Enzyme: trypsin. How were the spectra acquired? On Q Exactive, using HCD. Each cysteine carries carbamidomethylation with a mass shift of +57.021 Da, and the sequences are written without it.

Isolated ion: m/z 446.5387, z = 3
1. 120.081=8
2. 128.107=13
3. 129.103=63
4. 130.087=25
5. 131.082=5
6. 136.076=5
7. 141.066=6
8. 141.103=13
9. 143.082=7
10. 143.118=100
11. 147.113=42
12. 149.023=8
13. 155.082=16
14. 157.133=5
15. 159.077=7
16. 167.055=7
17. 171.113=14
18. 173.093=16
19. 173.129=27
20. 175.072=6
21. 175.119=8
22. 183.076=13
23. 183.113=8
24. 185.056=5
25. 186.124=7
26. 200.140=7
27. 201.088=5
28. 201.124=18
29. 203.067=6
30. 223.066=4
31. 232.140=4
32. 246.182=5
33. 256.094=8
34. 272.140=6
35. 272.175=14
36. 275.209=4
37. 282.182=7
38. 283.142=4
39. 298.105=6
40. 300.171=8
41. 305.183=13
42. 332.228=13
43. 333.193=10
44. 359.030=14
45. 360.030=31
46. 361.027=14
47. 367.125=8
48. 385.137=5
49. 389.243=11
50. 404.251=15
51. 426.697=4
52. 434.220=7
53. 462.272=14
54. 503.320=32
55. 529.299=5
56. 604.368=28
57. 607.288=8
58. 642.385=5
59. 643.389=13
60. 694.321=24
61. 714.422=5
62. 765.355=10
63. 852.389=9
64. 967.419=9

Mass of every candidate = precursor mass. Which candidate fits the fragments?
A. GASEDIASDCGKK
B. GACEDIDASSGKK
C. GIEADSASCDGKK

C, GIEADSASCDGKK.

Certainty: confident, 99%
Peak labels: 147.113 -> y1+, 275.209 -> y2+, 332.228 -> y3+, 607.288 -> y5+, 694.321 -> y6+, 765.355 -> y7+, 852.389 -> y8+, 426.697 -> y8++, 967.419 -> y9+, 171.113 -> b2+, 129.103 -> y1-H2O+, 130.087 -> y1-NH3+, 143.118 -> a2+